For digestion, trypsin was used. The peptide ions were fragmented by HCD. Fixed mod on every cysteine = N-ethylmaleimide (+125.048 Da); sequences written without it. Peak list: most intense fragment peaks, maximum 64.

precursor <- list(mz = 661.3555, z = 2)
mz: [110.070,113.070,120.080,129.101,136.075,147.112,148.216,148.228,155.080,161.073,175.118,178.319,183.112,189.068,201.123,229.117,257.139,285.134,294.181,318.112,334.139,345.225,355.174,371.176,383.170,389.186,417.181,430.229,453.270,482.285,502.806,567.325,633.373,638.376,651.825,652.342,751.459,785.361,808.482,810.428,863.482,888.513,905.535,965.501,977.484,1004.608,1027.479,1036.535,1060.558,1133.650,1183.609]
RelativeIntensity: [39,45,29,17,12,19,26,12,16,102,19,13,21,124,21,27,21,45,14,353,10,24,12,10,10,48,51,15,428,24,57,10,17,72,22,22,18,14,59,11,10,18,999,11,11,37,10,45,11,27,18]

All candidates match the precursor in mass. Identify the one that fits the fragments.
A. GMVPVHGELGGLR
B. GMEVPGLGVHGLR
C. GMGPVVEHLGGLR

Selected: B, GMEVPGLGVHGLR.

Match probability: 0.99
Annotation:
mz,ion
175.12,y(1) +R
345.23,y(3) +GL
482.29,y(4) +H
638.38,y(6) +GV
751.46,y(7) +L
808.48,y(8) +G
905.54,y(9) +P
453.27,y(9)²⁺
1004.61,y(10) +V
502.81,y(10)²⁺
1133.65,y(11) +E
567.33,y(11)²⁺
189.07,b(2) +GM
318.11,b(3) +E
417.18,b(4) +V
977.48,b(10)
888.51,y(9)-NH3
161.07,a(2)
389.19,a(4)
652.34,p-H2O²⁺
155.08,internal PG
201.12,internal EV-CO
229.12,internal EV
110.07,Imm-H